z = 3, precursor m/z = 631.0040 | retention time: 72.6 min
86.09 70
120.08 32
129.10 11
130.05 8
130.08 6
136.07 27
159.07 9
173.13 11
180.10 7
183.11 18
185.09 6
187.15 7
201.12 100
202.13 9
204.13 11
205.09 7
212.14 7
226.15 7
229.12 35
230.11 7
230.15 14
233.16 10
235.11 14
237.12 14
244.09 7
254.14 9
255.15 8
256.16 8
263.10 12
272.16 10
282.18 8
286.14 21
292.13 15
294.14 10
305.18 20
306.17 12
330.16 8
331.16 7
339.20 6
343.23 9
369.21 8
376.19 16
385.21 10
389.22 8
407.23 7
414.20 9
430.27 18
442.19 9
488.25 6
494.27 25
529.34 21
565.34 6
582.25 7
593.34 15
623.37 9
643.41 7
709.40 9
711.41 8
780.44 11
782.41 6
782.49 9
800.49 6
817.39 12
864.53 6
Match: DIGVVTYYSLASGFLTGK (90%)
Modifications: none | Molecular formula: C88H135N19O27 | Monoisotopic mass: 1889.9775 Da | Precursor mass error: +6.7 ppm | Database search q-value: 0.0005 | Precursor neutral mass: 1889.990 Da | Order not fixed by the main ion series: D1-I2, V5-L10, S12-G13, F14-L15, G17-K18
Matched peaks:
y(2) +GK: 204.13
y(3) +T: 305.18
y(5) +FL: 565.34
y(7) +SG: 709.40
y(8) +A: 780.44
b(2) +DI: 229.12
b(3) +G: 286.14
b(4) +V: 385.21
y(1)-H2O: 129.10
a(2): 201.12
internal GVV: 256.16
internal SLA: 272.16
internal SGF: 292.13
a(2) isotope: 202.13

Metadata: Digestion enzyme: trypsin.